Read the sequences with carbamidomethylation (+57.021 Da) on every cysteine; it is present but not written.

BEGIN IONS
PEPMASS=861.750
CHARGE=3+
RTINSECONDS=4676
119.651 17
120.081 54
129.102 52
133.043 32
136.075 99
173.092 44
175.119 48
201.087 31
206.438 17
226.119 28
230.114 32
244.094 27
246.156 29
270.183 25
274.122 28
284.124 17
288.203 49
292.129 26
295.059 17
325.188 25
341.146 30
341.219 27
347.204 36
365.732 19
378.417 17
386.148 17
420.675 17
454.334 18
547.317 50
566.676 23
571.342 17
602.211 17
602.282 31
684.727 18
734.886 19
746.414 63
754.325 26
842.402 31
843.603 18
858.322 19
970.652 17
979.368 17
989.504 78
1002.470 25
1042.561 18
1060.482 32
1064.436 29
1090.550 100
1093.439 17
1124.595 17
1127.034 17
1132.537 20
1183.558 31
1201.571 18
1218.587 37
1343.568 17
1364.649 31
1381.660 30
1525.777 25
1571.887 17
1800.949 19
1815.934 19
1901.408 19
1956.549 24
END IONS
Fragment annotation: 136.08 is imm. Y, 173.09 is b2, 175.12 is y1, 230.11 is TGA internal, 244.09 is GAD internal, 246.16 is y2, 270.18 is VGL internal, 274.12 is MAA internal, 341.22 is AVGL internal, 347.20 is y3, 547.32 is y5, 746.41 is y7, 842.40 is b9-H2O, 989.50 is y10, 1090.55 is y11, 1201.57 is y12-NH3, 1364.65 is y13-NH3, 1381.66 is y13
Proposed peptides:
  TAVGLSEMAAEAAYQTGADQASITAR	highly likely, 90%
Molecular formula: C107H175N31O41S
Monoisotopic mass: 2582.2282 Da
Intensity explained: 42%
Bonds covered: 9 of 25
Protein: Diablo IAP-binding mitochondrial protein (DIABLO, Q9NR28)
Location: 159-184
Protein's organism: Homo sapiens
Measured neutral mass: 2582.228 Da
Order not shown by the fragments: T1-A2, V3-A13, Y14-Q15, G17-D19, Q20-A21, S22-I23

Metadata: Sampled organism(s): Homo sapiens. Recorded for this sample: clinical group: histologically normal; time: adult; material: urinary bladder; extract: basic reversed-phase peptide fractionation; method: basic reversed-phase fractionation, LTQ Orbitrap Elite; fraction: 11. Fragmented by HCD.